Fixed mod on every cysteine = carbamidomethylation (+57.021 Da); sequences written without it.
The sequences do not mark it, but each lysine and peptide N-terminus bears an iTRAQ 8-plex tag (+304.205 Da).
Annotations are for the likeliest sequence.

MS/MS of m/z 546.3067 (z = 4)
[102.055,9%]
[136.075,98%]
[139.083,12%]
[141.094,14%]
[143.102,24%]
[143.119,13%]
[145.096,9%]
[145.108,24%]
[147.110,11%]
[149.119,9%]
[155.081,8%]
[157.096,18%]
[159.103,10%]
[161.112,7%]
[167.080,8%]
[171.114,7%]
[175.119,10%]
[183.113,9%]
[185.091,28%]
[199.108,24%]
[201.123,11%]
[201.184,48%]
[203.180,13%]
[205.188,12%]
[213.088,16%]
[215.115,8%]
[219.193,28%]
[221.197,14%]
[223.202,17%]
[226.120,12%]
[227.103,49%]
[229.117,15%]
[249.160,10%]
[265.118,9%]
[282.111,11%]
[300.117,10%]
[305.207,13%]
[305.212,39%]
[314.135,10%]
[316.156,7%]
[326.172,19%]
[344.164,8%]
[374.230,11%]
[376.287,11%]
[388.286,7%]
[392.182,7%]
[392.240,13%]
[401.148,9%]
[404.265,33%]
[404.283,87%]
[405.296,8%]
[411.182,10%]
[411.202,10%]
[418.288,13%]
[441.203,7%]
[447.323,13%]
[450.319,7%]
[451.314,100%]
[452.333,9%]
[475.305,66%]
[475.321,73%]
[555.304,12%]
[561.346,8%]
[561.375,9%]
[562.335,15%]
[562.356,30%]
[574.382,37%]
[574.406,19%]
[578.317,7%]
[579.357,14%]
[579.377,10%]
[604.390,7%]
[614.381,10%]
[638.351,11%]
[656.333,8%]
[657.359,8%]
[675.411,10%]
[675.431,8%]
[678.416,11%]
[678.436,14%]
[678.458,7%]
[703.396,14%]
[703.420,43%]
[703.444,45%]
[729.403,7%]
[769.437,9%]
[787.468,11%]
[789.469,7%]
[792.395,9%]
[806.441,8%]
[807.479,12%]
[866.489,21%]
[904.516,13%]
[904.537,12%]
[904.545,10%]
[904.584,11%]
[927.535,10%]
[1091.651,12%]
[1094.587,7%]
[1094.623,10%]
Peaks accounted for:
y1 451.314
Y immonium 136.075
b1 404.283
b2 475.321
b4 703.420
intact tag 305.212
b3 574.382
y2-NH3 562.356
b5 866.489
y3 678.436
a2 447.323
y4 807.479
y5 904.537
a1 376.287
internal-PSPE 411.182
internal-DPS 300.117
y2 579.377
E immonium 102.055
a4 675.431
y4-H2O 789.469
b7 1094.587
Sequence: VAVEYLDPSPEVQK, probability 99%
PTMs: only the fixed ones; Elemental formula: C85[13C]14H160N22[15N]2O30; Theoretical neutral mass: 2181.2143 Da; Species: Felis catus; Measured neutral mass: 2181.198 Da; Residues whose order the peaks leave open: L6-D7, P8-S9

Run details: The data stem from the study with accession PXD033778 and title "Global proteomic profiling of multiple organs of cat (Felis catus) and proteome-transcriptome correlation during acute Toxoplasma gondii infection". Derived from Felis catus. The sample: time: 7 days post-infection. The proteins underwent trypsin digestion. For these measurements the instrument was TripleTOF 5600.